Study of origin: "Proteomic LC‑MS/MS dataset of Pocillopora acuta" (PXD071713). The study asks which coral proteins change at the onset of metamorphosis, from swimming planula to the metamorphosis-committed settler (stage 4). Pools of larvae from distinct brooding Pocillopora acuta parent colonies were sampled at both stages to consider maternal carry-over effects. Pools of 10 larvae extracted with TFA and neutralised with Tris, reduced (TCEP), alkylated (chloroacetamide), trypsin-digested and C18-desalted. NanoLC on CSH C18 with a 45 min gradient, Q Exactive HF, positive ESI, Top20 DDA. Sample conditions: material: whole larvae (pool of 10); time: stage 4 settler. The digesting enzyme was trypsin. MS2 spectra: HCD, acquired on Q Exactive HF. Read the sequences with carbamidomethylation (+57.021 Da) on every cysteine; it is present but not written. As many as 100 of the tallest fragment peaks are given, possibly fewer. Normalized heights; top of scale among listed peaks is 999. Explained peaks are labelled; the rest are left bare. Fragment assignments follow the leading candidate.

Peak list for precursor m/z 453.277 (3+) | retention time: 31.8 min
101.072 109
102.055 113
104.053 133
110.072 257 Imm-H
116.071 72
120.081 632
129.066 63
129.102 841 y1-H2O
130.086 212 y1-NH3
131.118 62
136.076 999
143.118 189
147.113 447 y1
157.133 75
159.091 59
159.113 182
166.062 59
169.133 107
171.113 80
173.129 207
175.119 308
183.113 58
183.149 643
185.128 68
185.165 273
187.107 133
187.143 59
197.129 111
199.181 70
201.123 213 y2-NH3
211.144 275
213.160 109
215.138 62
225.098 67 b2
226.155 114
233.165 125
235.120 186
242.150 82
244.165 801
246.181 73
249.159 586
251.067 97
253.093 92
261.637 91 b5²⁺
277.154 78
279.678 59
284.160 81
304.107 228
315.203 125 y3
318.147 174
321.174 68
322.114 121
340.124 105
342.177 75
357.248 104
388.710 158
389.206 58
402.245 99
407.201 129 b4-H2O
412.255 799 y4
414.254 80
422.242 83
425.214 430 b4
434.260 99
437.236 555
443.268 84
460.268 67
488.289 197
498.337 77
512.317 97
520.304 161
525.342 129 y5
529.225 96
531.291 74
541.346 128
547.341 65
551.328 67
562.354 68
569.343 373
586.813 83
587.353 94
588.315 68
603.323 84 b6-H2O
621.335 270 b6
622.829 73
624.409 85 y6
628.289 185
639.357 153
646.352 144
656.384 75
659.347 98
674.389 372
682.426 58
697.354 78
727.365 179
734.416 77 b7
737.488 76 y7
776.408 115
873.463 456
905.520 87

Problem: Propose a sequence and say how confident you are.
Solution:
  HSSIPVIVIPPAK - 98%
Likely co-fragmented peptide: KVAGGVGISVMLPK [z=3] - y2 244.165, y3 357.248, y4 488.289, b6 512.317, b7 569.343, y6 674.389, b8 682.426